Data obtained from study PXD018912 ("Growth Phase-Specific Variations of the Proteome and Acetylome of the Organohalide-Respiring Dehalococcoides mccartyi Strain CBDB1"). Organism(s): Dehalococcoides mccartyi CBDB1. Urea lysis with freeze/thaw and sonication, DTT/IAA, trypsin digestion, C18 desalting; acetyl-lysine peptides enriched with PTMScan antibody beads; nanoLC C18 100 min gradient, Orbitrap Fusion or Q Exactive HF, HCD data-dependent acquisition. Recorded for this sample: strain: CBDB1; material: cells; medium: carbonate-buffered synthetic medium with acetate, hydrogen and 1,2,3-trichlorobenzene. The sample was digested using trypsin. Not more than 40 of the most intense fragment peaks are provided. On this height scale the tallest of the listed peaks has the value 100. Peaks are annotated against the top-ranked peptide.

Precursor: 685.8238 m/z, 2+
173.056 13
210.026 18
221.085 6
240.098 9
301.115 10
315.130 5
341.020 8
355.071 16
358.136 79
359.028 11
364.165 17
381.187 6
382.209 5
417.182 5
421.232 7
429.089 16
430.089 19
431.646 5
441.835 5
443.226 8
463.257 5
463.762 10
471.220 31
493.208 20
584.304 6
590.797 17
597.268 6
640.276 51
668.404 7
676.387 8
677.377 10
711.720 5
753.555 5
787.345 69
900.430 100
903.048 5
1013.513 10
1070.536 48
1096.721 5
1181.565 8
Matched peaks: 173.06 -> b1, 301.12 -> b2, 358.14 -> b3, 364.17 -> y3, 443.23 -> a4, 471.22 -> b4, 493.21 -> y4, 584.30 -> b5, 590.80 -> y10-18^2, 640.28 -> y5, 787.35 -> y6, 900.43 -> y7, 1013.51 -> y8, 1070.54 -> y9, 1181.57 -> y10-17
Candidate sequences:
1) (carb)-EQGILFFEC(cam)GK 90%
Modified residues: carbamylation on the N-terminus and carbamidomethylation on C9; Mass error: -0.4 ppm; Matched intensity: 70%; Backbone bonds with an ion: 8 of 10; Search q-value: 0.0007; Protein match: 3-isopropylmalate dehydratase large subunit (leuC, A0A916KMC5); Position in protein: 86-96; Observed mass: 1369.633 Da; Order taken from the database: C9-K11